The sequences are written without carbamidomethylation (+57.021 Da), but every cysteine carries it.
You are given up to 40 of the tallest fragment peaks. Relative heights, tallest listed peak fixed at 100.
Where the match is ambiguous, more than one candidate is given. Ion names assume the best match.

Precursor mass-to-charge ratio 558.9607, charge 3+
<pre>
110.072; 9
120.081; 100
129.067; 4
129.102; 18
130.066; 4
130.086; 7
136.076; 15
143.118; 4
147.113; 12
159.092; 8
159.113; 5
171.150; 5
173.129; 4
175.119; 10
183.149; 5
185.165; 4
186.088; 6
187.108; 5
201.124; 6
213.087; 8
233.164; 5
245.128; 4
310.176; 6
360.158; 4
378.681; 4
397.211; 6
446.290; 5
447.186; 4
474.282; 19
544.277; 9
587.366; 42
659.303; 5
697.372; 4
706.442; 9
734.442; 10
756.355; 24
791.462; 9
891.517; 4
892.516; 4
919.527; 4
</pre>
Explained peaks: y1 147.113, y2 310.176, y3 397.211, y4 544.277, y5 659.303, y6 756.355, y6^2 378.681, b4 474.282, b5 587.366, b6 734.442, b7 791.462, y1-H2O 129.102, y1-NH3 130.086, a4 446.290, a6 706.442, int GQ 186.088, int PD 213.087, int PDF 360.158, int PDFS 447.186, Imm-F 120.081, Imm-Y 136.076
Peptide call: RGLFLFGQPDFSYK (confidence 99%)
Chemical formula: C81H115N19O20
Theoretical neutral mass: 1673.8566 Da
Error: +2.2 ppm
Explained intensity: 76%
Cleavages seen: 10 of 13
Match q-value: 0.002
Protein match: Secreted frizzled-related protein 2 (SFRP2, Q96HF1)
Protein positions: 23-36
Observed mass: 1673.860 Da
Stretches of unproven order: R1-F4

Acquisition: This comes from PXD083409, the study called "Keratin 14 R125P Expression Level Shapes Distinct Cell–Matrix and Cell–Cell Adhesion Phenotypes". The analysed material came from Homo sapiens. Cells grown 72 h, crosslinked with DTBP, lysed in RIPA, cell bodies washed off, adhesion complexes scraped, acetone-precipitated, in-gel trypsin digested; nanoLC-MS/MS (UltiMate 3000, Q Exactive HF, 60 min gradient), Mascot/Scaffold spectral counting. Recorded for this sample: material: integrin adhesion complexes from keratinocytes; time: 72 h culture; extract: DTBP-crosslinked integrin adhesion complex isolation, in-gel trypsin digestion. The digesting enzyme was trypsin. What were the spectra measured on? Q Exactive HF.